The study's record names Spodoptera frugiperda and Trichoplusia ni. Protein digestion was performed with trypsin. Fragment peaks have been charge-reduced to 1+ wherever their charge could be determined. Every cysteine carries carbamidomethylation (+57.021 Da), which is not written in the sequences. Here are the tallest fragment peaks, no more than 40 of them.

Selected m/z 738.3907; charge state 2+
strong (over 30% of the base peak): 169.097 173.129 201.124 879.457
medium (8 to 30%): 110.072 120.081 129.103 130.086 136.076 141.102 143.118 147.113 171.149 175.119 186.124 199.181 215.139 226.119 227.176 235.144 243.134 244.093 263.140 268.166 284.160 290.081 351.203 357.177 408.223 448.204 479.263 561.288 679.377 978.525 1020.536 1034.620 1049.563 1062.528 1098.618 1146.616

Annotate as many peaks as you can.
m/z 173.129: a2
m/z 201.124: b2
m/z 879.457: y8
m/z 129.103: y1-H2O
m/z 1146.616: y11
m/z 147.113: y1
m/z 120.081: imm. F
m/z 268.166: int(PAV)
m/z 679.377: y6
m/z 978.525: y9
m/z 408.223: y3
m/z 130.086: y1-NH3
m/z 479.263: y4
m/z 1049.563: y10

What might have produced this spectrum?
SIEPAVAESLANFK
Posterior probability: 99%
Other candidates: none found

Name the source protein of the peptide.
Extended synaptotagmin-1 isoform X1 (LOC118262409, A0A9R0EFH1, Spodoptera frugiperda), residues 136 to 149; number of other genes with the same peptide: 1.

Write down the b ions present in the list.
b2.

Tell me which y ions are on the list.
y1, y3, y4, y6, y8, y9, y10 and y11.

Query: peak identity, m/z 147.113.
Ion: y1. m/z: 147.113. Corresponds to the last residue (K), charge 1+.